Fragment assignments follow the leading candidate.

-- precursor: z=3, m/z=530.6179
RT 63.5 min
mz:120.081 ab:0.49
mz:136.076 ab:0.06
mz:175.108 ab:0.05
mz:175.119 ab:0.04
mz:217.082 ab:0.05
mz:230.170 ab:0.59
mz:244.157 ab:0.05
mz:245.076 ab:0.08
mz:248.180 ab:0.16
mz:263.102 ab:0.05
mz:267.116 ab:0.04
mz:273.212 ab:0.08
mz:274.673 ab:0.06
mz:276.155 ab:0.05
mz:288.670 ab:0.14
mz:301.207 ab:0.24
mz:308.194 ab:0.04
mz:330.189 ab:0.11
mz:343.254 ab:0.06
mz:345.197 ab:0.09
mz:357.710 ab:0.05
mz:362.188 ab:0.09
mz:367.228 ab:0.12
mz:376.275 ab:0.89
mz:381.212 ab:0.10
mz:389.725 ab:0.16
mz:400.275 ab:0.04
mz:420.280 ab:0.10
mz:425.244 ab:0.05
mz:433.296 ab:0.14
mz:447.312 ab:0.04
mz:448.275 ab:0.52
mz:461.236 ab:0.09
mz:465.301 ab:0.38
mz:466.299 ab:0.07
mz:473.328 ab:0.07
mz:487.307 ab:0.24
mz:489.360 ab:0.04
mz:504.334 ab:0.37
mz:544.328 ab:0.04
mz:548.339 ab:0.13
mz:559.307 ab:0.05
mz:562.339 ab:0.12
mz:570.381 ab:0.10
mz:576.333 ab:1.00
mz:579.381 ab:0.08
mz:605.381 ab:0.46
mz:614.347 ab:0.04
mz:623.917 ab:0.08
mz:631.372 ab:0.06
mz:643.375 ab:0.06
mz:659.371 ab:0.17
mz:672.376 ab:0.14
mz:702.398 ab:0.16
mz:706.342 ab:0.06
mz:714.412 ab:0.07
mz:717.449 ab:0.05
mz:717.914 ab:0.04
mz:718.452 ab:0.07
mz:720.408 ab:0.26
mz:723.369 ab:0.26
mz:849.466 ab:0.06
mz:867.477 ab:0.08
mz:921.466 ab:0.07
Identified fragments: y(1)+ (376.275), y(2)+ (504.334), y(3)+ (605.381), y(4)+ (720.408), y(5)+ (867.477), b(1)+ (301.207), b(2)+ (448.275), b(3)+ (576.333), b(4)+ (723.369), y(2)-NH3+ (487.307), y(2)-NH3++ (244.157), y(4)-H2O+ (702.398), y(5)-H2O+ (849.466), b(3)-NH3+ (559.307), b(4)-CH4SO+ (659.371), b(4)-NH3+ (706.342), b(6)-CH4SO+ (921.466), a(1)+ (273.212), a(2)+ (420.280), a(3)+ (548.339), internal DT (217.082), internal FD (263.102), immonium F (120.081), intact tag (230.170)
Top hit: [+229.1629]-AFQM[+15.9949]FDTQK[+229.1629] 0.99
Calculated monoisotopic mass: 1588.8325 Da | Share of listed intensity explained: 65% | Bonds covered: 8 of 8 | Protein match: GEO07854p1 (TpnC25D, Q9VMT2) | Position in protein: 13-21 | Species: Drosophila melanogaster | Neutral mass: 1588.832 Da

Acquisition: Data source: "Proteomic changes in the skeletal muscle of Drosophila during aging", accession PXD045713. The sample originates from Drosophila melanogaster. Recorded for this sample: run type: fraction series; strain: w1118; material: thorax (skeletal muscle), male; mixed conditions: age 1 week and 8 weeks; fraction: 6. The proteins underwent trypsin digestion. Run on Orbitrap Fusion, fragmented with HCD.